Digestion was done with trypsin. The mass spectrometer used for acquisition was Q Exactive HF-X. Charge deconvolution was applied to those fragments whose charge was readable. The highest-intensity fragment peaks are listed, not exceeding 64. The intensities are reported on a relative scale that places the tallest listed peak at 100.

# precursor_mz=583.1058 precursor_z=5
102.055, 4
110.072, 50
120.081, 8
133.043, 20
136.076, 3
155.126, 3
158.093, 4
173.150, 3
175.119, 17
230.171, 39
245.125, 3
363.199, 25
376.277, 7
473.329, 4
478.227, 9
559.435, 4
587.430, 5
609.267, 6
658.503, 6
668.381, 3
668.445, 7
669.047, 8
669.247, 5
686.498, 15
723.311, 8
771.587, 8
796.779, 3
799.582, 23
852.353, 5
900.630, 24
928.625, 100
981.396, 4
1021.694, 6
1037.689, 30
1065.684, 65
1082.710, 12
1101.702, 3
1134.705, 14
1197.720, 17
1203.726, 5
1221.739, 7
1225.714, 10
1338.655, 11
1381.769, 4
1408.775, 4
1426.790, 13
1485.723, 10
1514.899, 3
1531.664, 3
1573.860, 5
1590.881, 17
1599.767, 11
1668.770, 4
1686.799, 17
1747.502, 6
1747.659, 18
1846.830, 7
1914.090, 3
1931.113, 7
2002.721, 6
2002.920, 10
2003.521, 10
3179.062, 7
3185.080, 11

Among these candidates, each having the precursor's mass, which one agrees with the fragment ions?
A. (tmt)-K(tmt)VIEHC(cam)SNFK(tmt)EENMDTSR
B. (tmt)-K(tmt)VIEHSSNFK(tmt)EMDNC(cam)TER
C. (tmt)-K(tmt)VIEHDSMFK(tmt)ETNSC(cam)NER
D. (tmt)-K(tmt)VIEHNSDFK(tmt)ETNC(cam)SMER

Candidate A: (tmt)-K(tmt)VIEHC(cam)SNFK(tmt)EENMDTSR. How many b and y ions does each candidate match? 21 for A, 7 for B, 7 for C and 8 for D.

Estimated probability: 99%
Assignments:
175.119 y1
363.199 y3
478.227 y4
609.267 y5
723.311 y6
852.353 y7
981.396 y8
1338.655 y9
1485.723 y10
1599.767 y11
1686.799 y12
1846.830 y13
587.430 b1
686.498 b2
799.582 b3
928.625 b4
1065.684 b5
1225.714 b6
1426.790 b8
1573.860 b9
1931.113 b10
158.093 y1-17
245.125 y2-17
1408.775 b8-18
1914.090 b10-17
559.435 a1
658.503 a2
771.587 a3
900.630 a4
1037.689 a5
1197.720 a6
102.055 imm E
110.072 imm H
120.081 imm F
133.043 imm C(cam)
230.171 cleaved tag